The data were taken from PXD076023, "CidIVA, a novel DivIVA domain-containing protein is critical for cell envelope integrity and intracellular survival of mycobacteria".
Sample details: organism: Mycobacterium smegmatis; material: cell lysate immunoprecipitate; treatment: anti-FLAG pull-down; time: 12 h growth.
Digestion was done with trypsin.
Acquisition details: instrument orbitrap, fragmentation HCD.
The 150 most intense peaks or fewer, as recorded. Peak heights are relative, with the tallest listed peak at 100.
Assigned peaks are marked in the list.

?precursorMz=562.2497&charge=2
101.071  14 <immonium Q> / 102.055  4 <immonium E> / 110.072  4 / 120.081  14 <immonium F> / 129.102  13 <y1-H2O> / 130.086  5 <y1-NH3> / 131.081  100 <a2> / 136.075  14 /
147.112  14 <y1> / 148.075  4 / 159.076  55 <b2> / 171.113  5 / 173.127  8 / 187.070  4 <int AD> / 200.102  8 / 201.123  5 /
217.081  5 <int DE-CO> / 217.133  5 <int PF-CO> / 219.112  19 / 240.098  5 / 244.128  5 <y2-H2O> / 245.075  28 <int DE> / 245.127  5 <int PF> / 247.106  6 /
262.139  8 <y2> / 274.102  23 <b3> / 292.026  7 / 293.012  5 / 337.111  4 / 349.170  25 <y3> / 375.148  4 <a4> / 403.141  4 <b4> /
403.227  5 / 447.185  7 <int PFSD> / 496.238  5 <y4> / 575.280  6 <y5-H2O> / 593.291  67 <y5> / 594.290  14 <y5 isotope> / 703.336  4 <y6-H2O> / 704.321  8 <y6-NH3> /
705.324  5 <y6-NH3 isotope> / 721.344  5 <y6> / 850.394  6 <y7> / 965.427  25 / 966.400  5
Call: SADEQPFSDK
Certainty: 0.99
Mods: none
Mass error: +1.7 ppm